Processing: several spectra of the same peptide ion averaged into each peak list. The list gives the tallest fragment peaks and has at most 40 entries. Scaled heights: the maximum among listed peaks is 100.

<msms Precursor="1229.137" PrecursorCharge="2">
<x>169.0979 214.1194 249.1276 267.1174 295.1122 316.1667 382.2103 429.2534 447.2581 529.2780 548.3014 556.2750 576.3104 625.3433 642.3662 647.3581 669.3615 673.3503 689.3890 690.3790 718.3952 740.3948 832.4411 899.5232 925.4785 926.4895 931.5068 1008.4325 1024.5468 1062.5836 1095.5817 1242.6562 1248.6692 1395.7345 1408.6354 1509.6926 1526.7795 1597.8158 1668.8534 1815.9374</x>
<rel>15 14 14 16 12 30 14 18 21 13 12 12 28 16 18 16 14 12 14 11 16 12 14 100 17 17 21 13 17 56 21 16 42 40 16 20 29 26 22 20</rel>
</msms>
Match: VNPAFLFAAMFWYPLLETAQK
Probability correct: 99%
Alternative assignments: none
Elemental formula: C121H173N25O28S
Theoretical neutral mass: 2456.2603 Da
Matched intensity: 52%
Bonds covered: 11 of 20
Protein match: Poly(A) polymerase I (pcnB, P0ABF1)
Residues: 312-332
Taxon: Escherichia coli
Order taken from the database: V1-N2, P3-A4, M10-F11, W12-Y13, P14-L15, L16-E17, T18-K21
Explained peaks: int. PA 169.0979 | b2 214.1194 | int. PAF 316.1667 | b4 382.2103 | y4-H2O 429.2534 | y4 447.2581 | b5 529.2780 | b6-NH3 625.3433 | b6 642.3662 | int. PAFLFA 647.3581 | y6 689.3890 | y8 899.5232 | b9 931.5068 | y10 1248.6692 | y12 1526.7795 | y13 1597.8158 | y14 1668.8534 | y15 1815.9374

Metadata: The sample was prepared from Escherichia coli. These are HCD spectra.